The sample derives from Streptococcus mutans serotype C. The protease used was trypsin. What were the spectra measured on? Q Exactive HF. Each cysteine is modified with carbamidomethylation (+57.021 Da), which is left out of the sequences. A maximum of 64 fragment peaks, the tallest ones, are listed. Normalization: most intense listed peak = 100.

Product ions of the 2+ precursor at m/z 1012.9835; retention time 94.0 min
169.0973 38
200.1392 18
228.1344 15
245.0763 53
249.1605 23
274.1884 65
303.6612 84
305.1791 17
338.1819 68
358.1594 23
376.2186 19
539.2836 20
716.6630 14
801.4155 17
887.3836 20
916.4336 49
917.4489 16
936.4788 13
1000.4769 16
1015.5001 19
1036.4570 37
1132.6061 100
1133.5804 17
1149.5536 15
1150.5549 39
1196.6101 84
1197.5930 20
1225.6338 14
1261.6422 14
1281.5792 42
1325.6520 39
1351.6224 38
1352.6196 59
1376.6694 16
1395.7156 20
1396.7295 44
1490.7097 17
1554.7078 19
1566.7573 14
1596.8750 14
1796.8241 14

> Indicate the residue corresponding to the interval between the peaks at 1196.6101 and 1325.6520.
With a residue mass of 129.0426, glutamate (E) matches the gap of 129.0419.

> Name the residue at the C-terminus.
Arginine (R)

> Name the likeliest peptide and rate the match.
EDLLNDEPVLSSM(+15.99)LDYR, probable

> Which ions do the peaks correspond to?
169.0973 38 none
200.1392 18 none
228.1344 15 none
245.0763 53 b2
249.1605 23 none
274.1884 65 none
303.6612 84 none
305.1791 17 none
338.1819 68 y2
358.1594 23 b3
376.2186 19 none
539.2836 20 none
716.6630 14 none
801.4155 17 none
887.3836 20 y7
916.4336 49 none
917.4489 16 none
936.4788 13 y8-CH4SO
1000.4769 16 y8
1015.5001 19 none
1036.4570 37 none
1132.6061 100 none
1133.5804 17 none
1149.5536 15 none
1150.5549 39 none
1196.6101 84 y10
1197.5930 20 none
1225.6338 14 none
1261.6422 14 y11-CH4SO
1281.5792 42 none
1325.6520 39 y11
1351.6224 38 none
1352.6196 59 none
1376.6694 16 y12-CH4SO
1395.7156 20 none
1396.7295 44 none
1490.7097 17 y13-CH4SO
1554.7078 19 y13
1566.7573 14 none
1596.8750 14 none
1796.8241 14 none